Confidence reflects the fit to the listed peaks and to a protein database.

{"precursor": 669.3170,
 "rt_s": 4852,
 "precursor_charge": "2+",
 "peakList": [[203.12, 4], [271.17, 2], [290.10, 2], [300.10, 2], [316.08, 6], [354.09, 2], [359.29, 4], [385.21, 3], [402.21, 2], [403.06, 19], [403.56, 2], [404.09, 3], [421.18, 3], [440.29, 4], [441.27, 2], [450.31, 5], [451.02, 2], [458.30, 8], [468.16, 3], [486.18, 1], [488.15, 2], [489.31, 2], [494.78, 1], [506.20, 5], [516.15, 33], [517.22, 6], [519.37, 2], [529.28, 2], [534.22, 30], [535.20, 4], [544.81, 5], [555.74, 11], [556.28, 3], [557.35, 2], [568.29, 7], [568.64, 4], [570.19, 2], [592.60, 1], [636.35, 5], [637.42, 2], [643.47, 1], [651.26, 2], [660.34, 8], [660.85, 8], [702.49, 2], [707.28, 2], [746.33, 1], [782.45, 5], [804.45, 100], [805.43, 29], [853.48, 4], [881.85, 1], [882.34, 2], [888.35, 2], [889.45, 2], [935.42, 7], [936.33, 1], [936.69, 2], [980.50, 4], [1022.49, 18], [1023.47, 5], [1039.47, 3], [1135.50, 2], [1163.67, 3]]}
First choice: AMISMPAGEFQR (99%)
Molecular formula: C57H92N16O17S2
Calculated mass: 1336.6268 Da
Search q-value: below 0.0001
Protein: DNA sliding clamp PCNA (AB1Y20_008271, A0AB34IW82)
Species: Prymnesium parvum
Fragment assignments: 203.12 -> b2 | 316.08 -> b3 | 385.21 -> b4-H2O | 403.06 -> b4 or y7++ | 450.31 -> y3 | 468.16 -> y8++ | 506.20 -> a5 | 516.15 -> b5-H2O | 534.22 -> b5 | 535.20 -> b5 iso1 | 568.29 -> y10++ | 636.35 -> y5 | 637.42 -> y5 iso1 | 660.34 -> precursor-H2O++ | 707.28 -> y6 | 804.45 -> y7 | 805.43 -> y7 iso1 | 888.35 -> b9 | 935.42 -> y8 | 936.33 -> y8 iso1 | 1022.49 -> y9 | 1023.47 -> y9 iso1 | 1163.67 -> b11

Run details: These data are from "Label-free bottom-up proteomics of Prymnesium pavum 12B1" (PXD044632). Organism(s): Prymnesium parvum. Conditions of this sample: strain: 12B1; material: lyophilized cell pellet; extract: tryptic peptides (urea/SDS lysate). Proteins were subjected to digestion with trypsin. Spectra were acquired by CID fragmentation; the instrument was Orbitrap Fusion. Expect fragment mass errors of up to 0.5 m/z.